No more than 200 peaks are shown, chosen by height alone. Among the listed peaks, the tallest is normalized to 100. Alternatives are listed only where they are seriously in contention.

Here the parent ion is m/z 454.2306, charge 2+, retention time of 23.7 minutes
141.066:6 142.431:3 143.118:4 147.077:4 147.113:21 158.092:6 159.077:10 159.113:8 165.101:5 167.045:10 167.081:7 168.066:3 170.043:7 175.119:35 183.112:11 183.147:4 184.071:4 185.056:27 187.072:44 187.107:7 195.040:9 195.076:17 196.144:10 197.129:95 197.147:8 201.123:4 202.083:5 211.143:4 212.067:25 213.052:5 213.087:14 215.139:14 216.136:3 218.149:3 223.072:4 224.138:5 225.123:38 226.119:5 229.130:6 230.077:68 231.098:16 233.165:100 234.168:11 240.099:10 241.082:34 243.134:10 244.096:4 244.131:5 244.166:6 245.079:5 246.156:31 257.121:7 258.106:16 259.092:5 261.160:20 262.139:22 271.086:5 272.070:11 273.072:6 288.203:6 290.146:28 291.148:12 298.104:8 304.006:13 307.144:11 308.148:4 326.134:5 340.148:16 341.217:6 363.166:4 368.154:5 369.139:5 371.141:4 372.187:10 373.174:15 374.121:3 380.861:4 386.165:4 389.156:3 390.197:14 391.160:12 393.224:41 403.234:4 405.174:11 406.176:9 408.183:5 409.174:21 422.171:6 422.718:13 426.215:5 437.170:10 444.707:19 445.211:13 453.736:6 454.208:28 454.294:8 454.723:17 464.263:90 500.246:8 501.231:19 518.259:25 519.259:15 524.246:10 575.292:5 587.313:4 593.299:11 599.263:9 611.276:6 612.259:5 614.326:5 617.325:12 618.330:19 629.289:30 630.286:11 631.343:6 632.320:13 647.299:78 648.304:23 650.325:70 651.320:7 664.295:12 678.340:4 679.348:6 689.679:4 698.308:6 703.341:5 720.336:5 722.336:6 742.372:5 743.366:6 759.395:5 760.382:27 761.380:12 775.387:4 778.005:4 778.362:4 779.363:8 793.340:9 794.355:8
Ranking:
* LFQEENK: 0.70
* FLEVDER: 0.05
* something unlisted: 0.25
The fragments do not clearly separate these candidates.
Neutral mass: 906.447 Da
Fragment assignments (top candidate): 147.113 [y1] | 390.197 [y3] | 794.355 [y6] | 261.160 [b2] | 518.259 [b4] | 647.299 [b5] | 244.131 [y2-17] | 373.174 [y3-17] | 372.187 [b3-17] | 500.246 [b4-18] | 501.231 [b4-17] | 629.289 [b5-18] | 233.165 [a2] | 405.174 [internal-FQE] | 234.168 [a2+i] | 519.259 [b4+i] | 648.304 [b5+i]

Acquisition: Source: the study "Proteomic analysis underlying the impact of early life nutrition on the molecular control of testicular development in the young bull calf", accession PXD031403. The sample was taken from Bos taurus. Sample conditions: material: testes parenchyma. Protease: trypsin. The measurements used Q Exactive as the mass spectrometer and HCD for fragmentation.